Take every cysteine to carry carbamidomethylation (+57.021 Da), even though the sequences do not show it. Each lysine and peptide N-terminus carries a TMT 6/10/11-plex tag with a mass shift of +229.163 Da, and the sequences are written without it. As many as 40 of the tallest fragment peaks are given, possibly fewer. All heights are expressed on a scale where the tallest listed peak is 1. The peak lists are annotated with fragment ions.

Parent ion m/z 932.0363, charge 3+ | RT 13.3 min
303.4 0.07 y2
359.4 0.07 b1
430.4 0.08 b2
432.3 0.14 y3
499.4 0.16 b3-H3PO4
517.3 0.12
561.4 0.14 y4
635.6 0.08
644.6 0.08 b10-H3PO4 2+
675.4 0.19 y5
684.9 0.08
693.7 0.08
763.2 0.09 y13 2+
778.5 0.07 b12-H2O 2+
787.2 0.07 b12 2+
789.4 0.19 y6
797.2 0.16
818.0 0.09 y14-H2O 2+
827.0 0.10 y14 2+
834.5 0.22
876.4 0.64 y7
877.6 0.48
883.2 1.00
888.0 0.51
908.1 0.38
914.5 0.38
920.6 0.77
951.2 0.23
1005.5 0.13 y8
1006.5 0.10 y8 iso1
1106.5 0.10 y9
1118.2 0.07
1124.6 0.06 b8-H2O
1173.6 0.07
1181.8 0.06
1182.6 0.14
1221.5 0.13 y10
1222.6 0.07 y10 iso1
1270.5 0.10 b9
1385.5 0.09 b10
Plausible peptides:
1. EAS[Phospho]PSNSCQDSTDTESNNEEQR: low
2. EASPS[Phospho]NSCQDSTDTESNNEEQR: very low
3. EASPSNS[Phospho]CQDSTDTESNNEEQR: very low
Localization is not certain.
Protein match: DNA-binding protein Ikaros (IKZF1, Q13422)

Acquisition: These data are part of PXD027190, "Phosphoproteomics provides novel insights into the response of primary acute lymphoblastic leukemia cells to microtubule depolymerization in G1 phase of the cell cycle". The origin of the sample is Homo sapiens. The study asks which protein expression and phosphorylation changes follow microtubule depolymerization by vincristine in G1-phase primary acute lymphoblastic leukemia cells. Elutriated G1 cells were treated with vehicle or vincristine for 12 h, with or without palbociclib pretreatment to block death induction, in biological triplicate and measured by TMT-multiplexed phosphoproteomics and total proteomics. Experimental condition: strain: ALL-5 primary acute lymphoblastic leukemia cells; material: cells (G1 phase, elutriated); health: acute lymphoblastic leukemia; medium: Iscove's Modified Dulbecco's Medium with supplements; extract: phosphopeptide enriched (TiO2 and Fe-NTA). Proteolytic enzyme: trypsin. The peptides were measured on Orbitrap Fusion Lumos. The fragment scans are low resolution (about ±0.5 m/z).